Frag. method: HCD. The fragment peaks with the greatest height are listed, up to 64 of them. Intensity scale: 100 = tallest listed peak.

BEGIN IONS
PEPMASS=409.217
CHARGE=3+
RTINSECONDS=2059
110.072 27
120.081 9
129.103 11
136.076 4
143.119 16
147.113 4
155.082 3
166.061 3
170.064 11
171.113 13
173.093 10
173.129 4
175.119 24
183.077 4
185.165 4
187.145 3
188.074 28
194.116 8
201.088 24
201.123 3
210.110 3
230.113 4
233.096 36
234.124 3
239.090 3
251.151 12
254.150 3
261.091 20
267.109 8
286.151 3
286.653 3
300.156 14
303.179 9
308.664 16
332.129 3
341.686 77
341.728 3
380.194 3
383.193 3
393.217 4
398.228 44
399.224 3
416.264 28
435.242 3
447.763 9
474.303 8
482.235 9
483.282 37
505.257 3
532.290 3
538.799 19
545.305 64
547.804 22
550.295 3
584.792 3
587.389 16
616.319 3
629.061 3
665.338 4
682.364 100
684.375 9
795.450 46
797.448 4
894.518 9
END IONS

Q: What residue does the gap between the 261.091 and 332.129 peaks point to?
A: The difference is 71.038, which corresponds to alanine (A), residue mass 71.037.

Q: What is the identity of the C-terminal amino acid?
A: It is arginine (R).

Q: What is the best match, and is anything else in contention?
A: MEAVIHEIQR [firm, 99%]

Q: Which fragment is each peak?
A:
- immonium H, 110.072
- int AV-CO, 143.119
- int AV, 171.113
- int EA-CO, 173.093
- y1, 175.119
- int EA-H2O, 183.077
- int EA, 201.088
- a2, 233.096
- int IH, 251.151
- b2, 261.091
- int HE, 267.109
- y2-NH3, 286.151
- int EAV, 300.156
- y2, 303.179
- b3, 332.129
- y5(2+), 341.686
- int IHE, 380.194
- y6(2+), 398.228
- y3, 416.264
- y7(2+), 447.763
- y8(2+), 483.282
- y9-H2O(2+), 538.799
- y4, 545.305
- y9(2+), 547.804
- y5-NH3, 665.338
- y5, 682.364
- y6, 795.450
- y7, 894.518

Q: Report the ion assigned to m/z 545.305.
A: Peak m/z 545.305 -> y4: the last 4 residues (EIQR), charge 1+.

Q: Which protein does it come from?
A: Cytochrome P450 2A6 (CYP2A6, P11509), residues 352 to 361; number of other genes with the same peptide: 1.